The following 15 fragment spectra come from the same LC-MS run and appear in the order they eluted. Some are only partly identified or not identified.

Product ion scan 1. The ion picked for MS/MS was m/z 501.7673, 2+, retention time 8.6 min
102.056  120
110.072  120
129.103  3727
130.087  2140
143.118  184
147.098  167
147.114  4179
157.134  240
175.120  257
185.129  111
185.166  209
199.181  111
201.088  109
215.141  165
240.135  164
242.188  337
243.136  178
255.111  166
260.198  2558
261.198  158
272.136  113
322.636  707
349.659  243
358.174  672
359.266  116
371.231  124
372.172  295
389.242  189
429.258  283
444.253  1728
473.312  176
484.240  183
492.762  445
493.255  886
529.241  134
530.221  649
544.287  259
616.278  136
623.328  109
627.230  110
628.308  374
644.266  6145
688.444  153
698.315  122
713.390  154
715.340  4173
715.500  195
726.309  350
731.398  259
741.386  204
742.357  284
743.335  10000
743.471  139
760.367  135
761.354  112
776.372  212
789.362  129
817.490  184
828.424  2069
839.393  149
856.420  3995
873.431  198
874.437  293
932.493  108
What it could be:
1. DREENVIK | firm
Fragment assignments: imm(E) = 102.056, y1-H2O = 129.103, y1-NH3 = 130.087, y1 = 147.114, y2-H2O = 242.188, b2-NH3 = 255.111, y2 = 260.198, b2 = 272.136, b5^2 = 322.636, y3 = 359.266, b6^2 = 372.172, y7^2 = 444.253, y4 = 473.312, prec-H2O^2 = 492.762, prec-NH3^2 = 493.255, int(REEN) = 529.241, b4 = 530.221, b5 = 644.266, y6-H2O = 713.390, a6 = 715.340, b6-NH3 = 726.309, y6 = 731.398, b6 = 743.335, a7 = 828.424, b7-NH3 = 839.393, b7 = 856.420

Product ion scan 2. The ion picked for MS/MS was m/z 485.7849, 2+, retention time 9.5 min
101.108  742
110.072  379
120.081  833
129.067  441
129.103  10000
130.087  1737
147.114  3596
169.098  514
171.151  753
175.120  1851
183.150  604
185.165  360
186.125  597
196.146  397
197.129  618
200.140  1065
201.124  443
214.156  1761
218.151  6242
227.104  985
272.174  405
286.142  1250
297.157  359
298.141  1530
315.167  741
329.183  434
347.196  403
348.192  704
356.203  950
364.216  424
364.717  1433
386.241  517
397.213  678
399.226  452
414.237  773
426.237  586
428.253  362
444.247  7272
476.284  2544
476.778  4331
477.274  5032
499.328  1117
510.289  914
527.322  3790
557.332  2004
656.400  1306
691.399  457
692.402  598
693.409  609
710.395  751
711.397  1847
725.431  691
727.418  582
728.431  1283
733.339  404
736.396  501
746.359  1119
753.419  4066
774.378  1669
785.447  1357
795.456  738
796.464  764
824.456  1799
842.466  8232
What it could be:
1. KGEVLPEAK | firm
Fragment assignments: a1 = 101.108, y1-H2O = 129.103, y1-NH3 = 130.087, y1 = 147.114, b2-NH3 = 169.098, b2 = 186.125, y2-H2O = 200.140, y2-NH3 = 201.124, y2 = 218.151, int(PE) = 227.104, int(GEV) = 286.142, b3-H2O = 297.157, b3-NH3 = 298.141, b3 = 315.167, y3-H2O = 329.183, y3 = 347.196, a4 = 386.241, b4-NH3 = 397.213, int(GEVL) = 399.226, b4 = 414.237, y4-H2O = 426.237, y4 = 444.247, prec-H2O^2 = 476.778, prec-NH3^2 = 477.274, a5 = 499.328, b5-NH3 = 510.289, b5 = 527.322, y5 = 557.332, y6 = 656.400, b7-NH3 = 736.396, b7 = 753.419, y7 = 785.447, a8 = 796.464, b8 = 824.456, y8 = 842.466

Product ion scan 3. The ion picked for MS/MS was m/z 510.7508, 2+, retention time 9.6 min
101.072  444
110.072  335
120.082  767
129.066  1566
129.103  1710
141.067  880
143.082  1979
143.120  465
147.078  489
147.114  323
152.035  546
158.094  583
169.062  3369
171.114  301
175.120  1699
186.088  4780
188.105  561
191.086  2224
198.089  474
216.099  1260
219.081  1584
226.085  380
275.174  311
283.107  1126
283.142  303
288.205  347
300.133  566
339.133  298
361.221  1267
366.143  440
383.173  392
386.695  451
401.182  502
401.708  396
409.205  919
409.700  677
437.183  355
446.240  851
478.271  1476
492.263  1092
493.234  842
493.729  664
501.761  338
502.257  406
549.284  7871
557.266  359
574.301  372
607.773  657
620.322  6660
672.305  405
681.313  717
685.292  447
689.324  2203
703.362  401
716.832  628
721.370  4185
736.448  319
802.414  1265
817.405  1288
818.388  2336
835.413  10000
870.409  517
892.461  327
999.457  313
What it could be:
1. GQNTAGMSVR | firm
Fragment assignments: imm(Q) = 101.072, int(AG) = 129.066, a2 = 158.094, b2-NH3 = 169.062, y1 = 175.120, b2 = 186.088, int(NT-CO) = 188.105, int(MS-CO) = 191.086, int(NT-H2O) = 198.089, int(NT) = 216.099, int(MS) = 219.081, b3-NH3 = 283.107, b3 = 300.133, y3 = 361.221, b4-H2O = 383.173, b4 = 401.182, y8-H2O^2 = 409.205, y8-NH3^2 = 409.700, y4 = 492.263, y5 = 549.284, y6 = 620.322, y7-H2O = 703.362, y7 = 721.370, y8-H2O = 817.405, y8-NH3 = 818.388, y8 = 835.413

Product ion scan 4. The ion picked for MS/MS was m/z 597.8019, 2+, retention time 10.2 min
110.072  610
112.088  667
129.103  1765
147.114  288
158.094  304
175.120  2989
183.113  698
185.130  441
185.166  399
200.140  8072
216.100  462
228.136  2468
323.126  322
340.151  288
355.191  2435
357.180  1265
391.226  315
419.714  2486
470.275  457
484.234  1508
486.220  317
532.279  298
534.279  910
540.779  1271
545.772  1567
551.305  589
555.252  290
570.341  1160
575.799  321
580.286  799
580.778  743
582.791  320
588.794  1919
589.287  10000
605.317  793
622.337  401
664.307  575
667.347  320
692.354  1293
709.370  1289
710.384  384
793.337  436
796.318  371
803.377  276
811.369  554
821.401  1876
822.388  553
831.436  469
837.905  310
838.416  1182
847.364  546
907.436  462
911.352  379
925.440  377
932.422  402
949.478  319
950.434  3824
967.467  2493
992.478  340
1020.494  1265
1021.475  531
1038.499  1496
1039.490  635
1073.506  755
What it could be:
1. NIEESAGYRR | firm
Fragment assignments: imm(R-NH3) = 112.088, y1-NH3 = 158.094, y1 = 175.120, a2 = 200.140, int(SAG) = 216.100, b2 = 228.136, b3-NH3 = 340.151, y6^2 = 355.191, b3 = 357.180, y7^2 = 419.714, y8^2 = 484.234, b4 = 486.220, y4-NH3 = 534.279, y9^2 = 540.779, y4 = 551.305, b5-H2O = 555.252, prec-H2O^2 = 588.794, prec-NH3^2 = 589.287, y5-NH3 = 605.317, y5 = 622.337, y6-NH3 = 692.354, y6 = 709.370, y7-NH3 = 821.401, y7 = 838.416, b8-NH3 = 847.364, y8-NH3 = 950.434, y8 = 967.467, a9 = 992.478, b9 = 1020.494

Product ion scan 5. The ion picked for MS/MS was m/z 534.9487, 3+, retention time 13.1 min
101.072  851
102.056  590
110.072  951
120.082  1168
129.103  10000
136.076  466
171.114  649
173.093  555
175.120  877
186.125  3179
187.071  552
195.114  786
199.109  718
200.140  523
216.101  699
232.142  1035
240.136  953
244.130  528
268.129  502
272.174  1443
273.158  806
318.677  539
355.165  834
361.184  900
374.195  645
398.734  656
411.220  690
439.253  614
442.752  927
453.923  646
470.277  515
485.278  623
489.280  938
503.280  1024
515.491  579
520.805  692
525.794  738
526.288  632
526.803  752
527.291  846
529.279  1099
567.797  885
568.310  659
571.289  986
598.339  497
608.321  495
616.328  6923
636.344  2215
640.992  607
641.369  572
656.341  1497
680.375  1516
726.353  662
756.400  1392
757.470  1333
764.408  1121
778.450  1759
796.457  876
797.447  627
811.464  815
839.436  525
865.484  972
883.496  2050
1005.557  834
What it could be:
1. NEKPEGALQFKEGR | firm
Fragment assignments: imm(Q) = 101.072, imm(E) = 102.056, imm(F) = 120.082, y1 = 175.120, a2 = 216.101, y2 = 232.142, y5^2 = 318.677, b3-NH3 = 355.165, y3 = 361.184, y6-NH3^2 = 374.195, b8-H2O^2 = 411.220, y7^2 = 439.253, y12^3 = 453.923, y4 = 489.280, y9^2 = 503.280, prec-NH3^3 = 529.279, y10^2 = 567.797, y11^2 = 616.328, y5 = 636.344, y12^2 = 680.375, b7 = 726.353, y6 = 764.408, b8 = 839.436, y9 = 1005.557

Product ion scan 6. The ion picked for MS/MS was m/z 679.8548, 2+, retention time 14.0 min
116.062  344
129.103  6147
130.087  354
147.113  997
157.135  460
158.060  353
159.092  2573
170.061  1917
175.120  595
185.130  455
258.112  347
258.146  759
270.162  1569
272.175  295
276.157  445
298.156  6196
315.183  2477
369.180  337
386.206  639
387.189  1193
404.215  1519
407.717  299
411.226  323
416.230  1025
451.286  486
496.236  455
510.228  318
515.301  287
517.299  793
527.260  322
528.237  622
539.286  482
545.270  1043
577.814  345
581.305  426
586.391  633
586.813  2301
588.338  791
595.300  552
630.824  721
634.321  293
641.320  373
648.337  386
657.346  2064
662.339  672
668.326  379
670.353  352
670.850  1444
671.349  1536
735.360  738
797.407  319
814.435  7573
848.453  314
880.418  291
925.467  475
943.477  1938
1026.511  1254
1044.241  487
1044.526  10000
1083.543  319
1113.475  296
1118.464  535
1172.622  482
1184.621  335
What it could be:
1. WKTEPEAIQEK | firm
Fragment assignments: y1-H2O = 129.103, y1-NH3 = 130.087, y1 = 147.113, int(AI-CO) = 157.135, imm(W) = 159.092, int(AI) = 185.130, y2-H2O = 258.146, y2 = 276.157, b2-NH3 = 298.156, b2 = 315.183, y3-H2O = 386.206, y3-NH3 = 387.189, y3 = 404.215, y7^2 = 407.717, int(PEAI) = 411.226, b3 = 416.230, y4 = 517.299, b4-H2O = 527.260, int(PEAIQ) = 539.286, b4 = 545.270, y10-H2O^2 = 577.814, y10^2 = 586.813, y5 = 588.338, int(PEAIQE) = 668.326, prec-H2O^2 = 670.850, prec-H2O^2+i = 671.349, y7-NH3 = 797.407, y7 = 814.435, y8-H2O = 925.467, y8 = 943.477, y9-H2O = 1026.511, y9 = 1044.526, b9 = 1083.543, y10 = 1172.622

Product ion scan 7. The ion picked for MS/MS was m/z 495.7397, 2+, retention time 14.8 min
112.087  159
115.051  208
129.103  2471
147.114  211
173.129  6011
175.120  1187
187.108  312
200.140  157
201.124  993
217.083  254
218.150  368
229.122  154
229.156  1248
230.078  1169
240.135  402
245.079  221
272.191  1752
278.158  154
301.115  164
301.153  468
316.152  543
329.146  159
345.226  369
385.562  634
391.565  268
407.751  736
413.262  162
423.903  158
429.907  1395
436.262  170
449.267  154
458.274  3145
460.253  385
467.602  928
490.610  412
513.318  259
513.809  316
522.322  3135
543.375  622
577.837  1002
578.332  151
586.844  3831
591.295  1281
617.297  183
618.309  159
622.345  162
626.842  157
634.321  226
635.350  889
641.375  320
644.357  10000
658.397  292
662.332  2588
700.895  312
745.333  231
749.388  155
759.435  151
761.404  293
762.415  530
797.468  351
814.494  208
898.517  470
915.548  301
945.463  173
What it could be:
1. GGDVAMDVAR | good
Fragment assignments: imm(R-NH3) = 112.087, b2 = 115.051, y1 = 175.120, b3 = 230.078, a4 = 301.153, b4 = 329.146, y3 = 345.226, y4 = 460.253, y5 = 591.295, y6 = 662.332, y7 = 761.404

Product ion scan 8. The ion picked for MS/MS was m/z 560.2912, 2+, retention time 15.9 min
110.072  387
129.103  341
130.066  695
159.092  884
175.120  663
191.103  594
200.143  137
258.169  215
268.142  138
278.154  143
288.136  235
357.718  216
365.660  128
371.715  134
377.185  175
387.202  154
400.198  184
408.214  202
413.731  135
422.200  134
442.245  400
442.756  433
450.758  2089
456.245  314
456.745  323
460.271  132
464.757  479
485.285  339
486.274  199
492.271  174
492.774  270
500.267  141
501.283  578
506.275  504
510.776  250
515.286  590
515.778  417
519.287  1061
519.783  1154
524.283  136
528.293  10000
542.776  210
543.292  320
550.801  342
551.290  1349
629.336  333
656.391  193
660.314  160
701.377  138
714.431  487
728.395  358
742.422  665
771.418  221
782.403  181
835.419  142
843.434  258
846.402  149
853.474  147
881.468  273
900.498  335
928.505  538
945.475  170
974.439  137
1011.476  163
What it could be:
1. QRDIM[+15.9949]WVR | tentative
Fragment assignments: imm(W) = 159.092, y1 = 175.120, b2-NH3 = 268.142, b3 = 400.198, y3 = 460.271, prec-CH4SO^2 = 528.293, prec-H2O^2 = 551.290, y5-CH4SO = 656.391, b5 = 660.314, y6-CH4SO = 771.418, b6-CH4SO = 782.403, y6 = 835.419, b6 = 846.402, b7-CH4SO = 881.468, b7 = 945.475

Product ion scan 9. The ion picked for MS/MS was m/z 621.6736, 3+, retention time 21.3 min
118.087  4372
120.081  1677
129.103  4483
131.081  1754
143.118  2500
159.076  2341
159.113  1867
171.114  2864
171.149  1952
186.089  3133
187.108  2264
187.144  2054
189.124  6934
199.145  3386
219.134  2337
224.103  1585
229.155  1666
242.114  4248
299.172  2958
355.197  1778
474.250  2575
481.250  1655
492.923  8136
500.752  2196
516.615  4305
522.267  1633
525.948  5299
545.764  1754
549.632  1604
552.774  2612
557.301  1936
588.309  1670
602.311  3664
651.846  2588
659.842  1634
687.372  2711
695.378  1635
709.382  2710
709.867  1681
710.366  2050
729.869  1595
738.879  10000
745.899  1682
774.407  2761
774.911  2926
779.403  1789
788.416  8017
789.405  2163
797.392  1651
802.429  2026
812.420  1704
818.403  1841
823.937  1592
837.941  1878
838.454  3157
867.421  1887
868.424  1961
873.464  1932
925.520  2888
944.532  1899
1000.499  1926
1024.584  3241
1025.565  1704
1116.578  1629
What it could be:
1. ASTILSKDHLESHGVVAV | good
Fragment assignments: y1 = 118.087, a2 = 131.081, b2 = 159.076, y2-H2O = 171.114, y2 = 189.124, b3-H2O = 242.114, b4-H2O = 355.197, b13^2 = 710.366, b14-H2O^2 = 729.869, b14^2 = 738.879, y14^2 = 745.899, y8-H2O = 779.403, b15^2 = 788.416, b16^2 = 837.941, b17^2 = 873.464

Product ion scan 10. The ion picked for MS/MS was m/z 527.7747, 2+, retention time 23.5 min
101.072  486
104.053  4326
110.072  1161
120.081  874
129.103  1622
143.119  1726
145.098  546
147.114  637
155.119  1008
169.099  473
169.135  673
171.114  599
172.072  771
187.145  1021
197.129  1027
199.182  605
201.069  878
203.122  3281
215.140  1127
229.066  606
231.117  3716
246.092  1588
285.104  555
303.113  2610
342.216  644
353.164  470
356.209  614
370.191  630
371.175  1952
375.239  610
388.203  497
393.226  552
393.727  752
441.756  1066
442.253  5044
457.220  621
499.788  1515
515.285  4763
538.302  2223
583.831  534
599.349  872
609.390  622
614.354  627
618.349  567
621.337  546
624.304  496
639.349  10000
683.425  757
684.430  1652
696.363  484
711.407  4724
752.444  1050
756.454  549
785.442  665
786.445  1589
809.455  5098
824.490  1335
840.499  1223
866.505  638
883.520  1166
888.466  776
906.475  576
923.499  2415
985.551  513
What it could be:
1. MNGITYSRL | firm
Fragment assignments: imm(M) = 104.053, b2-NH3 = 229.066, b2 = 246.092, b3-H2O = 285.104, b3 = 303.113, y3 = 375.239, y4 = 538.302, y5-H2O = 621.337, y5 = 639.349, y7 = 809.455, y8-NH3 = 906.475, y8 = 923.499

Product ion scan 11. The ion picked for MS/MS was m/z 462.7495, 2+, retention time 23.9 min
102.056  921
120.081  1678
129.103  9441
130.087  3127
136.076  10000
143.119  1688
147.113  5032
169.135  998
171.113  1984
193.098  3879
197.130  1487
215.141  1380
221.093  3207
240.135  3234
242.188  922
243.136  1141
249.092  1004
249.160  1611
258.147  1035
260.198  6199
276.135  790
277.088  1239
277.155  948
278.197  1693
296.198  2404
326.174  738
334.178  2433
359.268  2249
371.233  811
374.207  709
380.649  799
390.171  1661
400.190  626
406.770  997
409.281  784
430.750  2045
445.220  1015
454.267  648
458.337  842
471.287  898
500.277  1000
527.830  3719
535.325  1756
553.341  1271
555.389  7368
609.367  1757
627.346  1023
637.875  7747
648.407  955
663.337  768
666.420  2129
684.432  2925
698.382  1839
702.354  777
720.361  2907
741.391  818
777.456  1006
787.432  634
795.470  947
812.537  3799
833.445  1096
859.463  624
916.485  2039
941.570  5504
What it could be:
1. M[+15.9949]EIFQKI | tentative
Fragment assignments: imm(E) = 102.056, imm(F) = 120.081, y2-H2O = 242.188, a2 = 249.092, y2 = 260.198, b2 = 277.088, b3-CH4SO = 326.174, y3-NH3 = 371.233, b3 = 390.171, prec-CH4SO^2 = 430.750, y4 = 535.325, y5 = 648.407, y6 = 777.456

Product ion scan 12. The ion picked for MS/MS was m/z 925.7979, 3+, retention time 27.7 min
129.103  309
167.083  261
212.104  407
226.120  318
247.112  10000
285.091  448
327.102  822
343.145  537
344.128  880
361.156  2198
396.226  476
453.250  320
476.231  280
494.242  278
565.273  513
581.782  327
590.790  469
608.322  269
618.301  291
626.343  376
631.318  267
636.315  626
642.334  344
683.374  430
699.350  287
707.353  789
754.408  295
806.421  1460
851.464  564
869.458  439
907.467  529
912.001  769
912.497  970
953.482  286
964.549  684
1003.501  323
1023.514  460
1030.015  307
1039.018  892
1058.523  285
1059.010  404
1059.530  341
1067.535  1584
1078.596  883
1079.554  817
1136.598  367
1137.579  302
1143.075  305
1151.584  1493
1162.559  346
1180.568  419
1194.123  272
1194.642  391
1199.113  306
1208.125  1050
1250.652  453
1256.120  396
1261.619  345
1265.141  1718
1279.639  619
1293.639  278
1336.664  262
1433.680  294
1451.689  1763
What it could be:
1. GTPTHAAAVTGDTVGDPLKDTAGPAINPM | firm
Fragment assignments: int(NP) = 212.104, int(AGP) = 226.120, y2 = 247.112, y3-H2O = 343.145, y3-NH3 = 344.128, y3 = 361.156, int(PAIN) = 396.226, b5-H2O = 476.231, b5 = 494.242, b6 = 565.273, b13-H2O^2 = 581.782, b13^2 = 590.790, a7 = 608.322, b7-H2O = 618.301, b14-H2O^2 = 631.318, b7 = 636.315, y6 = 642.334, y7 = 699.350, b8 = 707.353, b9 = 806.421, b10 = 907.467, b21^2 = 1003.501, b22-H2O^2 = 1030.015, b22^2 = 1039.018, b23-H2O^2 = 1058.523, b23-NH3^2 = 1059.010, b23^2 = 1067.535, b25-NH3^2 = 1143.075, b25^2 = 1151.584, b13-H2O = 1162.559, b13 = 1180.568, b26-H2O^2 = 1199.113, b26^2 = 1208.125, b14-H2O = 1261.619, b27^2 = 1265.141, b14 = 1279.639, b15 = 1336.664, b16-H2O = 1433.680, b16 = 1451.689

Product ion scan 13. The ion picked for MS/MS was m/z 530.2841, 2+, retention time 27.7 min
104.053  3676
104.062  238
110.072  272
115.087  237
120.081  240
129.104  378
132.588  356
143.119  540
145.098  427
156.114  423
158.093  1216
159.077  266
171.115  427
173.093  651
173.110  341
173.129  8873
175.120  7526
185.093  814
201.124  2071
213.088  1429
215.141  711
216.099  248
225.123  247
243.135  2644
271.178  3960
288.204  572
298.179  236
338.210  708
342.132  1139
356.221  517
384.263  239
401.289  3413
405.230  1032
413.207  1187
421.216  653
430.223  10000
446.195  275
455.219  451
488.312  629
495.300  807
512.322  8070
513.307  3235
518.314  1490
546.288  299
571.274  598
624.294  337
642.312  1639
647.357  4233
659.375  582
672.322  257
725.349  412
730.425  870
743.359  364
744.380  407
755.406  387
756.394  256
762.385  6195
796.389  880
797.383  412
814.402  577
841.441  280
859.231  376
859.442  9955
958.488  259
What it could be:
1. SLPDELMVR | firm
Fragment assignments: imm(M) = 104.053, y1-NH3 = 158.093, a2 = 173.129, y1 = 175.120, int(PD-CO) = 185.093, b2 = 201.124, int(PD) = 213.088, int(EL-CO) = 215.141, int(EL-H2O) = 225.123, int(EL) = 243.135, b3 = 298.179, int(PDE) = 342.132, y3 = 405.230, b4 = 413.207, y7-H2O^2 = 421.216, y7^2 = 430.223, int(LPDE) = 455.219, y4 = 518.314, y5 = 647.357, y6-H2O = 744.380, y6 = 762.385, y7 = 859.442

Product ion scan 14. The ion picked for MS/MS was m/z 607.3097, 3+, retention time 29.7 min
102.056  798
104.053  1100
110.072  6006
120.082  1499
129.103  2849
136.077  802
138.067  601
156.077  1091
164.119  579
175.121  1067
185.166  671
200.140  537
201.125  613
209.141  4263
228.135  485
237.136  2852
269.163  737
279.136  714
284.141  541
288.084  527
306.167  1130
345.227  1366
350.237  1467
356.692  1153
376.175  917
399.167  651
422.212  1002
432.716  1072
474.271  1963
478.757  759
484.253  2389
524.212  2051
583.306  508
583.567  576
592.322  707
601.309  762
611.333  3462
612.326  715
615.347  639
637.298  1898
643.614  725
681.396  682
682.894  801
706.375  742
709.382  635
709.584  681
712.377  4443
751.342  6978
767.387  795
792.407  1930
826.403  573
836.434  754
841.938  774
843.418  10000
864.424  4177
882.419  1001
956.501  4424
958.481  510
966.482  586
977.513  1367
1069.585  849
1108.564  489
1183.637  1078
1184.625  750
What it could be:
1. HVGDDINLIMTHELGR | firm
Fragment assignments: imm(E) = 102.056, imm(M) = 104.053, imm(H) = 110.072, y1 = 175.121, int(IN-CO) = 200.140, a2 = 209.141, int(IN) = 228.135, b2 = 237.136, int(GDD) = 288.084, y5^2 = 306.167, y3 = 345.227, y6^2 = 356.692, b7^2 = 376.175, y7^2 = 422.212, b8^2 = 432.716, y4 = 474.271, y8^2 = 478.757, b5 = 524.212, y10^2 = 592.322, prec-H2O^3 = 601.309, y5 = 611.333, b6 = 637.298, y12^2 = 706.375, y6 = 712.377, b7 = 751.342, y14^2 = 792.407, y7-NH3 = 826.403, a8 = 836.434, y15^2 = 841.938, y7 = 843.418, b8 = 864.424, y8 = 956.501, b9 = 977.513, y9 = 1069.585, b10 = 1108.564, y10 = 1183.637

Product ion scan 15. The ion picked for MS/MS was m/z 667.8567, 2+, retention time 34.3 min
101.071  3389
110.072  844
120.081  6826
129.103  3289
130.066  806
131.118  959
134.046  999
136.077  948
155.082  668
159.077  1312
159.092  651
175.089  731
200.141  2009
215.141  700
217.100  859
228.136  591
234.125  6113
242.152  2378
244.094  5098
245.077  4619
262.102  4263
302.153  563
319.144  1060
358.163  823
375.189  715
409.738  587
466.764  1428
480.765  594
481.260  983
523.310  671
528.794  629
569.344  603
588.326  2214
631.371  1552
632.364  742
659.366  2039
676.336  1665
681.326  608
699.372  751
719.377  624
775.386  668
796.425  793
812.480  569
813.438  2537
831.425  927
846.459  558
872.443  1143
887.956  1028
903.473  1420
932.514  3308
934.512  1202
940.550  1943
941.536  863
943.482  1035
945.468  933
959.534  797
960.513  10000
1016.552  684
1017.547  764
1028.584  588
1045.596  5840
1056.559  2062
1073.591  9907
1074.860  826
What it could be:
1. NFGLRAPGFLQD | good
Fragment assignments: imm(Q) = 101.071, imm(F) = 120.081, y1 = 134.046, int(PG) = 155.082, a2 = 234.125, int(LQ) = 242.152, y2-H2O = 244.094, y2-NH3 = 245.077, y2 = 262.102, int(PGF) = 302.153, b3 = 319.144, y3-NH3 = 358.163, y3 = 375.189, b9^2 = 480.765, b10-NH3^2 = 528.794, b5 = 588.326, a6 = 631.371, b6 = 659.366, y6 = 676.336, b8-NH3 = 796.425, b8 = 813.438, y8 = 903.473, a9 = 932.514, b9-NH3 = 943.482, b9 = 960.513, y9 = 1016.552, y9+i = 1017.547, a10 = 1045.596, b10-NH3 = 1056.559, b10 = 1073.591

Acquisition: This sample is of Desulfofundulus sp. TPOSR origin. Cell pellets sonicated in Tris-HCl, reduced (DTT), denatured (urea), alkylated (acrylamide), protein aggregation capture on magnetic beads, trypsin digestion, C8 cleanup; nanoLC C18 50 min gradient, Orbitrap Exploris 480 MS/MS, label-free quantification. Sample conditions: strain: TPOSR (DSM 110707); genome: GCF_011393055.1; material: cells; treatment: methanol (20 mM) as electron donor; time: mid-exponential phase. The proteins had been digested by trypsin. Instrument: Orbitrap Exploris 480, HCD.